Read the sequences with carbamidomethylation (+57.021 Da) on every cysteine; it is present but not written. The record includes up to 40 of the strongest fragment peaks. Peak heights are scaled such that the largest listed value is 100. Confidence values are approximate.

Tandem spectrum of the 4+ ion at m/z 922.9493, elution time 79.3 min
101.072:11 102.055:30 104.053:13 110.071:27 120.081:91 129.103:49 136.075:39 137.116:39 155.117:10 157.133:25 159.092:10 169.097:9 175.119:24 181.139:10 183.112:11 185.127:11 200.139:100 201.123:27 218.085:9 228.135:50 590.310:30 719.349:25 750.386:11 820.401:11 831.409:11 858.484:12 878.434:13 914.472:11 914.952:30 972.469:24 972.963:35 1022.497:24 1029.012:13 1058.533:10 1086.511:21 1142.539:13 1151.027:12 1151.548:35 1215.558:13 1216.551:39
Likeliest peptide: NLSTATKN[Deamidated]LDSLEEDLDFLRDQFTTTEVNMAR 70%; alternatively NLSTATKNLDSLEEDLDFLRDQFTTTEVNMAR isolated at M+1 15%
Protein: Prefoldin subunit 3 (VBP1, P61758)
Residues: 147-178
Protein's organism: Homo sapiens
Peak assignments (top candidate): y1 175.119 | y5 590.310 | y6 719.349 | y7 820.401 | y9 1022.497 | y15++ 914.952 | y16++ 972.469 | y17++ 1029.012 | y18++ 1086.511 | y19++ 1151.027 | y20++ 1215.558 | b2 228.135 | b8 831.409 | y10-H2O 1151.548 | y19-NH3++ 1142.539 | a2 200.139 | int. LS-H2O 183.112 | int. LS 201.123 | immonium Q 101.072 | immonium E 102.055 | immonium M 104.053 | immonium F 120.081 | y16++ M+1 972.963

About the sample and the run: The sample analysed here came from Homo sapiens. SILAC-labelled cell lysates mixed, limited proteolysis with proteinase K followed by trypsin (double digestion) or trypsin only (single digestion); bottom-up LC-MS/MS on a Q Exactive, three technical injections per biological replicate. The digest was prepared with trypsin. Fragmentation type: HCD.